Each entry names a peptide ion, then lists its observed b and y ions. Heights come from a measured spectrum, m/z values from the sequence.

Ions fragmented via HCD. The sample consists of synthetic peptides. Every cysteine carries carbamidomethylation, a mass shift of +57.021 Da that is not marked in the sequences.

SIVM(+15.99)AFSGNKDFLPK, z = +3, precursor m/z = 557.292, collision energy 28
147.113	40	y1
201.123	400	b2
244.166	370	y2
300.192	50	b3
357.250	30	y3
447.227	10	b4
459.756	10	y8²⁺
503.272	40	y9²⁺
504.318	70	y4
576.806	70	y10²⁺
612.325	270	y11²⁺
685.842	440	y12²⁺
735.376	999	y13²⁺
747.440	10	y6
762.382	40	b14²⁺
918.504	30	y8
1005.536	60	y9
1152.605	30	y10
1223.642	50	y11

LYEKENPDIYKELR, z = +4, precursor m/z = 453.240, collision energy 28
175.119	350	y1
273.174	30	y4²⁺
277.155	350	b2
288.203	599	y2
332.171	40	b5²⁺
345.194	20	y8³⁺
354.706	50	y5²⁺
383.208	270	y9³⁺
406.197	70	b3
411.248	100	y6²⁺
417.246	999	y3
468.761	110	y7²⁺
468.921	50	y11³⁺
511.935	120	y12³⁺
517.287	180	y8²⁺
534.292	40	b4
545.341	90	y4
566.290	939	y13³⁺
574.309	370	y9²⁺
663.335	130	b5
702.878	280	y11²⁺
708.404	60	y5
761.875	30	b12²⁺
767.399	130	y12²⁺
936.515	40	y7
1033.568	50	y8
1147.611	80	y9

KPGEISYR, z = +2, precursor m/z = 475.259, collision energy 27
175.119	50	y1
226.155	120	b2
411.211	689	y7²⁺
412.219	20	b4
425.214	50	y3
538.298	100	y4
667.341	50	y5
724.362	350	y6
775.398	20	b7
821.415	999	y7

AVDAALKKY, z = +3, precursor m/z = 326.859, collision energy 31
171.113	229	b2
182.081	312	y1
276.181	104	y4²⁺
286.140	198	b3
310.176	999	y2
311.700	406	y5²⁺
347.218	448	y6²⁺
357.177	62	b4
404.732	427	y7²⁺
438.271	614	y3
454.266	52	y8²⁺
551.355	354	y4
622.392	479	y5
693.429	198	y6
808.456	208	y7

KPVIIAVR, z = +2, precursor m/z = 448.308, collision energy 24
175.119	80	y1
226.155	150	b2
274.187	10	y2
325.223	90	b3
345.224	90	y3
384.261	999	y7²⁺
438.307	80	b4
458.309	250	y4
551.392	20	b5
571.393	370	y5
622.429	10	b6
670.461	310	y6
721.497	30	b7
767.514	859	y7

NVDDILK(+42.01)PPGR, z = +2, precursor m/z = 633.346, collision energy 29
175.119	20	y1
214.119	220	b2
329.146	40	b3
329.193	30	y3
426.246	999	y4
444.173	210	b4
557.257	100	b5
596.352	340	y5
670.341	60	b6
709.436	460	y6
822.520	120	y7
840.446	70	b7
937.547	150	y8
1034.552	10	b9
1052.573	549	y9